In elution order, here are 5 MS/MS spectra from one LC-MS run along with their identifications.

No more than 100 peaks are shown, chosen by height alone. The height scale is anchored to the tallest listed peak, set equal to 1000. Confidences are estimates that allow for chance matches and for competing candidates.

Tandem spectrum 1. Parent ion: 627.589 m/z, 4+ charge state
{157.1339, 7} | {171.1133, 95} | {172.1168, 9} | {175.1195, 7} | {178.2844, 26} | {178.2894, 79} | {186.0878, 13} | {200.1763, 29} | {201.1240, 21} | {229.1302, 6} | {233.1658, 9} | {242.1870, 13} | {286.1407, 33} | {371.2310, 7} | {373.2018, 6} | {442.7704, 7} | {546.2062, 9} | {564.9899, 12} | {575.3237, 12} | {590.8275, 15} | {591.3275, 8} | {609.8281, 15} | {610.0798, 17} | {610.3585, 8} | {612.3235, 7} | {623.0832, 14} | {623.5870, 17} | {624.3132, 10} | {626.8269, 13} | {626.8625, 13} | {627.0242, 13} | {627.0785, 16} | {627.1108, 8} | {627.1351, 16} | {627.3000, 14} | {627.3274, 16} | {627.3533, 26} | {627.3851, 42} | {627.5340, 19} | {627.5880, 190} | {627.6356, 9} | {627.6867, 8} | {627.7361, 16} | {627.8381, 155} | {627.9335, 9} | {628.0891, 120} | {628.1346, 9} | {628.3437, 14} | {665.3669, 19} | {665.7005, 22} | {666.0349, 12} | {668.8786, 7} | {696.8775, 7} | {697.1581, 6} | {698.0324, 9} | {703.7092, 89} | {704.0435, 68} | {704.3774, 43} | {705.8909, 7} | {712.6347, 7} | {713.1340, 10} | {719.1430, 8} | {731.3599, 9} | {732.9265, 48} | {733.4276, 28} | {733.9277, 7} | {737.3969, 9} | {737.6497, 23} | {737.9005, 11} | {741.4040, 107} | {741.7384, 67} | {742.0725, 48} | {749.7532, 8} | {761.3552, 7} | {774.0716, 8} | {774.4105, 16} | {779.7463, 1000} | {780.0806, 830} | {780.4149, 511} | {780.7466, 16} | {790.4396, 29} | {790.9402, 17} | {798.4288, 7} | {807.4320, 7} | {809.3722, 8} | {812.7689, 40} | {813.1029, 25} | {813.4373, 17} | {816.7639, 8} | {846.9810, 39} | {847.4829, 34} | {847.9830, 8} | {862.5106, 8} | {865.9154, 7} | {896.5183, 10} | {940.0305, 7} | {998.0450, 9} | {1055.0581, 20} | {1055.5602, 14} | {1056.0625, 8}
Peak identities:
y1 +R: 175.1195
y7^2: 373.2018
y11^2: 590.8275
y12^2 +R: 668.8786
y13^2 +K: 732.9265
y14^2 +D: 790.4396
y15^2 +L: 846.9810
y15^3: 564.9899
y16^2 +V: 896.5183
y17^2 +S: 940.0305
y18^3 +D: 665.3669
y19^2 +D: 1055.0581
y19^3: 703.7092
y20^3 +L: 741.4040
y21^3 +D: 779.7463
y22^3 +V: 812.7689
y22^4: 609.8281
b2 +AV: 171.1133
b3 +D: 286.1407
b20^3: 698.0324
p-H2O^4: 623.0832
p^4: 627.5880
int. GQ: 186.0878
int. LS: 201.1240
b2 13C: 172.1168
y11^2 13C: 591.3275
y22^4 13C: 610.0798
y18^3 13C: 665.7005
y18^3 13C2: 666.0349
y19^3 13C: 704.0435
y19^3 13C2: 704.3774
y13^2 13C: 733.4276
y13^2 13C2: 733.9277
y20^3 13C: 741.7384
y20^3 13C2: 742.0725
y21^3 13C: 780.0806
y21^3 13C2: 780.4149
y21^3 13C3: 780.7466
y14^2 13C: 790.9402
y22^3 13C: 813.1029
y22^3 13C2: 813.4373
y15^2 13C: 847.4829
y15^2 13C2: 847.9830
y19^2 13C: 1055.5602
y19^2 13C2: 1056.0625
Assignment: AVDLDDSVLDKRPPQLSGGQLQR, good

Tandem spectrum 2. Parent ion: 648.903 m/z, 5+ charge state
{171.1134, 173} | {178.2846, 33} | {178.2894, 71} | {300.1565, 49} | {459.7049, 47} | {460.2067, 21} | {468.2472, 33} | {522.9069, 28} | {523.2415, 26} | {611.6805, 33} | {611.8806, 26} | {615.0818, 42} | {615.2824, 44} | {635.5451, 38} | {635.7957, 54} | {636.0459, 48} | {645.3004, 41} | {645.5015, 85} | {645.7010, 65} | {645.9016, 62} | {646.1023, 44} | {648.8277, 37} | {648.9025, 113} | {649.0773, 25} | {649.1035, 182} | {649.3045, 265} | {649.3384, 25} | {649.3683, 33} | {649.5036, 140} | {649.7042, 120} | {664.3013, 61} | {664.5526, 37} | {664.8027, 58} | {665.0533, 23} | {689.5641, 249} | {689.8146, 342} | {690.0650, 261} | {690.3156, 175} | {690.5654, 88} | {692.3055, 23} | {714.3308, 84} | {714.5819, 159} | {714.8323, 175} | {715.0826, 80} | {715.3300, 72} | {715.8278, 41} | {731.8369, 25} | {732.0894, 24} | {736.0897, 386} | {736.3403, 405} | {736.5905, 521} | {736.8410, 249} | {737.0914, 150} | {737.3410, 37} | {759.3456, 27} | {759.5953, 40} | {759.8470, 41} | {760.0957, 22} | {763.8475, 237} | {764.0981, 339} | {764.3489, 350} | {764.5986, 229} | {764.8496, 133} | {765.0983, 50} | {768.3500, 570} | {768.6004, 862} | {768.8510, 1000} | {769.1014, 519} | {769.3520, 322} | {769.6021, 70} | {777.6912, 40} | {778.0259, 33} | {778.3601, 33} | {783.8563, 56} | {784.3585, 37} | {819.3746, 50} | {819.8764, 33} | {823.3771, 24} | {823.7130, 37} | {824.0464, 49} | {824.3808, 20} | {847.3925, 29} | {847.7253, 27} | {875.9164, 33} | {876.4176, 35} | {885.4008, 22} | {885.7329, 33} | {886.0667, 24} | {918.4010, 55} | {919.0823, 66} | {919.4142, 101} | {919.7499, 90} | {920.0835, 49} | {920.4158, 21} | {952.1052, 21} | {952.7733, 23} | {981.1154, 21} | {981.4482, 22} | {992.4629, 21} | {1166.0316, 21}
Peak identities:
y5: 692.3055
y7 +PE: 918.4010
y7^2: 459.7049
y12^2: 783.8563
y12^3: 522.9069
y13^2 +A: 819.3746
y14^2 +L: 875.9164
y19^2: 1166.0316
y19^3: 777.6912
y20^3 +H: 823.3771
y22^3 +DA: 885.4008
y23^3 +T: 919.0823
y24^3 +V: 952.1052
y25^3 +S: 981.1154
b2 +GI: 171.1134
b3 +E: 300.1565
b5-H2O: 468.2472
p-H2O^5: 645.3004
p-NH3^5: 645.5015
p^5: 648.9025
y7^2 13C: 460.2067
y12^3 13C: 523.2415
p-NH3^5 13C: 645.7010
p-NH3^5 13C2: 645.9016
p-NH3^5 13C3: 646.1023
p^5 13C: 649.1035
p^5 13C2: 649.3045
p^5 13C3: 649.5036
y19^3 13C: 778.0259
y19^3 13C2: 778.3601
y12^2 13C: 784.3585
y13^2 13C: 819.8764
y20^3 13C: 823.7130
y20^3 13C2: 824.0464
y20^3 13C3: 824.3808
y14^2 13C: 876.4176
y22^3 13C: 885.7329
y22^3 13C2: 886.0667
y23^3 13C: 919.4142
y23^3 13C2: 919.7499
y23^3 13C3: 920.0835
y25^3 13C: 981.4482
Assignment: GIESVTDAHGYQTMLAHYGYKPEMEQER, good

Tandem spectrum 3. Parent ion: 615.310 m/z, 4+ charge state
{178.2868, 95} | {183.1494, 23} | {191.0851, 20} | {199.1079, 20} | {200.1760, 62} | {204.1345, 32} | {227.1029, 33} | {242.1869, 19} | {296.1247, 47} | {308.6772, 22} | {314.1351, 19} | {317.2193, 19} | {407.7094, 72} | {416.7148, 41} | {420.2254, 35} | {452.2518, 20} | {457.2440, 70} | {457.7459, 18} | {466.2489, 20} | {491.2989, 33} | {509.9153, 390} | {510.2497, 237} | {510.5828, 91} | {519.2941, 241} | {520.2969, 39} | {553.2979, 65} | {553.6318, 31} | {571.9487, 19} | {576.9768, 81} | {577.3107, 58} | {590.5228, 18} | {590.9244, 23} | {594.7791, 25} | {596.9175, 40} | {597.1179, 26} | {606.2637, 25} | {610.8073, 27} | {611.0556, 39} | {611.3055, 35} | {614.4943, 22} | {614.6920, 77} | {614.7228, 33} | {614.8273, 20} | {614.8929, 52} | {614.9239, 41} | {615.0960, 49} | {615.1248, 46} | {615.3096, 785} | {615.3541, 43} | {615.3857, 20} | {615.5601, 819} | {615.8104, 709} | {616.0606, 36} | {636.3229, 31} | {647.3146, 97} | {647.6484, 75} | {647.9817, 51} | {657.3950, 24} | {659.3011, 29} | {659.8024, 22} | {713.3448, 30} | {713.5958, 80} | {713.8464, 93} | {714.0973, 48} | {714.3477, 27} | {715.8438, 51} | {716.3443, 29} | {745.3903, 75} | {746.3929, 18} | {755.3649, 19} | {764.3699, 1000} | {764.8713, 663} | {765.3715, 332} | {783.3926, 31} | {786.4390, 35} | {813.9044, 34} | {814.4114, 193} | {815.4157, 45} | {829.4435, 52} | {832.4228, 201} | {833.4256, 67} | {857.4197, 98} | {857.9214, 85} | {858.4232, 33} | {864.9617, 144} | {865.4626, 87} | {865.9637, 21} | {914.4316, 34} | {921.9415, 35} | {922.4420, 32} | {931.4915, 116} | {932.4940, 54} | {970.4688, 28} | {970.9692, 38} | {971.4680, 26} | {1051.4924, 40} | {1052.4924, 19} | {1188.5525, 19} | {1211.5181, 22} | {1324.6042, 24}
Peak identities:
y2 +GK: 204.1345
y3 +L: 317.2193
y6 +GMM: 636.3229
y7 +F: 783.3926
y8 +M: 914.4316
y9 +H: 1051.4924
y10 +H: 1188.5525
y10^2: 594.7791
y11^2 +E: 659.3011
y12^2 +L: 715.8438
y13^2 +P: 764.3699
y13^3: 509.9153
y14^2 +V: 813.9044
y15^2 +S: 857.4197
y15^3: 571.9487
y16^2 +E: 921.9415
y17^2 +P: 970.4688
y17^3: 647.3146
b4: 420.2254
b5 +V: 519.2941
b6^2 +P: 308.6772
b7 +E: 745.3903
b8 +S: 832.4228
b8^2: 416.7148
b9 +V: 931.4915
b9^2: 466.2489
y13-H2O^2: 755.3649
b8-H2O: 814.4114
b8-H2O^2: 407.7094
b9-H2O^2: 457.2440
a5: 491.2989
p-H2O^4: 610.8073
p-NH3^4: 611.0556
p^4: 615.3096
int. PE-CO: 199.1079
int. PE: 227.1029
int. PES-H2O: 296.1247
int. PES: 314.1351
b9-H2O^2 13C: 457.7459
y13^3 13C: 510.2497
y13^3 13C2: 510.5828
b5 13C: 520.2969
p-NH3^4 13C: 611.3055
p^4 13C: 615.5601
p^4 13C2: 615.8104
p^4 13C3: 616.0606
y17^3 13C: 647.6484
y17^3 13C2: 647.9817
y11^2 13C: 659.8024
y12^2 13C: 716.3443
b7 13C: 746.3929
y13^2 13C: 764.8713
y13^2 13C2: 765.3715
b8-H2O 13C: 815.4157
b8 13C: 833.4256
y15^2 13C: 857.9214
y15^2 13C2: 858.4232
y16^2 13C: 922.4420
b9 13C: 932.4940
y17^2 13C: 970.9692
y17^2 13C2: 971.4680
y9 13C: 1052.4924
Assignment: KAGYVPESVPLEHHMFGMMLGK, firm

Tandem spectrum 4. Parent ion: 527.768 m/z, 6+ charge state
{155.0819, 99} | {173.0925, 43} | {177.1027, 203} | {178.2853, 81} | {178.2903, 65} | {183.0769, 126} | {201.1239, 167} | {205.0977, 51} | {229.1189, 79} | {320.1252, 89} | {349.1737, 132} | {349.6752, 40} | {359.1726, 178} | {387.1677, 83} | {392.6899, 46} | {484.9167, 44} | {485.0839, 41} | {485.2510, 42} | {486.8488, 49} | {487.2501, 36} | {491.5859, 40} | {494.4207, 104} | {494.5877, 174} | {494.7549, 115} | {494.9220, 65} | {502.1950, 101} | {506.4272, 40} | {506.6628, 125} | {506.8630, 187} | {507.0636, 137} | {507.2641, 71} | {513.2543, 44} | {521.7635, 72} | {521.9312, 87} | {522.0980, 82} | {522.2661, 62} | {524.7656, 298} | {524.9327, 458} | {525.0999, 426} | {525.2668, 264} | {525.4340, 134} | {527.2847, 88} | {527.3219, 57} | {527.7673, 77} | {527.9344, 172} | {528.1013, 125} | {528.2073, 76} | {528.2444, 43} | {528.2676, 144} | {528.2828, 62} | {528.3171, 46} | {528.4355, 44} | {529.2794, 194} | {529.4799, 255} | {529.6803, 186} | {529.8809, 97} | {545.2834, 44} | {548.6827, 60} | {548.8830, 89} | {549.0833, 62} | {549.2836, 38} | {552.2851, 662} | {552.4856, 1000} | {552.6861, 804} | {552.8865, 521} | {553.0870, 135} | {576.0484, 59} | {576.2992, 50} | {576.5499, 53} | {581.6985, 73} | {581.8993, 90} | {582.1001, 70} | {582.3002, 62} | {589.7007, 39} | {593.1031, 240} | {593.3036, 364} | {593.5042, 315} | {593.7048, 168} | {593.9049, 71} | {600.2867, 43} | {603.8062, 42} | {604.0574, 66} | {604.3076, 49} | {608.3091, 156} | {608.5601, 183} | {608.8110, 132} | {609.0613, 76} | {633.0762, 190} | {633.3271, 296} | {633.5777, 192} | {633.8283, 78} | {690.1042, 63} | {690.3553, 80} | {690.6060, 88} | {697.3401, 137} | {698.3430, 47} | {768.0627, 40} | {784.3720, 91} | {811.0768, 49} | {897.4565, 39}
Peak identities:
y4: 513.2543
y5 +S: 600.2867
y6 +P: 697.3401
y6^2: 349.1737
y7 +S: 784.3720
y7^2: 392.6899
y8 +L: 897.4565
y25^6: 484.9167
y26^6 +G: 494.4207
b2-H2O: 183.0769
b4-H2O: 387.1677
b5-H2O: 502.1950
a2: 173.0925
p-H2O^6: 524.7656
p-NH3^6: 524.9327
p^6: 527.7673
y6^2 13C: 349.6752
y25^6 13C: 485.0839
y25^6 13C2: 485.2510
y26^6 13C: 494.5877
y26^6 13C2: 494.7549
y26^6 13C3: 494.9220
p-NH3^6 13C: 525.0999
p-NH3^6 13C2: 525.2668
p-NH3^6 13C3: 525.4340
p^6 13C: 527.9344
p^6 13C2: 528.1013
p^6 13C3: 528.2676
y6 13C: 698.3430
Assignment: EAGFDLVELHSAHGYLLHQFLSPSSNHR, good

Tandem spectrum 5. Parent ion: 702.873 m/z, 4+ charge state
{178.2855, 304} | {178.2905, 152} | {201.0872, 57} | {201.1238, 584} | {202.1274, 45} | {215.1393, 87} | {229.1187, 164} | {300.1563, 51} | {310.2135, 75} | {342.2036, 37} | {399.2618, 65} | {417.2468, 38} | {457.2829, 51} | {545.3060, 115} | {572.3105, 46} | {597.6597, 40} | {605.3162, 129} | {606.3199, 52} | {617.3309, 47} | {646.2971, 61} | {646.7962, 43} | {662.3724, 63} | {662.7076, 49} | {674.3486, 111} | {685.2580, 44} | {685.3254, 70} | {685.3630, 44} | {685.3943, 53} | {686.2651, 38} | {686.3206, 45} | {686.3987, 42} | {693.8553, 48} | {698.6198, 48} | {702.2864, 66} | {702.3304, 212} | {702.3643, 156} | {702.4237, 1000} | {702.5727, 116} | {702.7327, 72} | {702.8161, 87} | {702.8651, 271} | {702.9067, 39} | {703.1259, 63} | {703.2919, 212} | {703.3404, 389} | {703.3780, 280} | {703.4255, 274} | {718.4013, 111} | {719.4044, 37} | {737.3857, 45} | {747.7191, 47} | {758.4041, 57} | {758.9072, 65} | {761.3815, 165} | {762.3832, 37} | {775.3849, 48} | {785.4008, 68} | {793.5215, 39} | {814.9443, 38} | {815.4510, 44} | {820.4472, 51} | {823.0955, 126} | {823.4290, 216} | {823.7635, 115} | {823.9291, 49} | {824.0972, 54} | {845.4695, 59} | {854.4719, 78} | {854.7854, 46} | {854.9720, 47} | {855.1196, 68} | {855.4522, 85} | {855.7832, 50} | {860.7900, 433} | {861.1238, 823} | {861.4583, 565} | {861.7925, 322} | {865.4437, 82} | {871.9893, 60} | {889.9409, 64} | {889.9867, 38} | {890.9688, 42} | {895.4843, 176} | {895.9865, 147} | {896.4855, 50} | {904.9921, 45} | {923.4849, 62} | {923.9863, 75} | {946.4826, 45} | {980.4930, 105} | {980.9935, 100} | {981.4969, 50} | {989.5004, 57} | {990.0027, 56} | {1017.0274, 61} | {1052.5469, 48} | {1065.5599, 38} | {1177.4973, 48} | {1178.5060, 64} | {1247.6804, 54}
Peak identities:
y5: 605.3162
y6 +L: 718.4013
y11: 1247.6804
y14^2 +FNH: 823.4290
y16^2 +SL: 923.4849
y20^3: 785.4008
y21^3 +L: 823.0955
y22^3 +L: 860.7900
b2 +DI: 229.1187
b3 +L: 342.2036
b17^2: 989.5004
y10-NH3^2: 572.3105
b8-NH3: 946.4826
b17-H2O^2: 980.4930
a2: 201.1238
p-NH3^4: 698.6198
a2 13C: 202.1274
y5 13C: 606.3199
y6 13C: 719.4044
y14^2 13C: 823.9291
y22^3 13C: 861.1238
y22^3 13C2: 861.4583
y22^3 13C3: 861.7925
y16^2 13C: 923.9863
b17-H2O^2 13C: 980.9935
b17-H2O^2 13C2: 981.4969
b17^2 13C: 990.0027
Assignment: DILLNHAWSLFNHSELSLLEESLK, good

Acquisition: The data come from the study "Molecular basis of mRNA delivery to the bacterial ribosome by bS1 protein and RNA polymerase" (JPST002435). Species sampled: Escherichia coli. Experimental condition: fraction: peptide SEC fraction 7. enzyme=trypsin. Mass spectrometer Orbitrap Fusion Lumos, fragmentation HCD.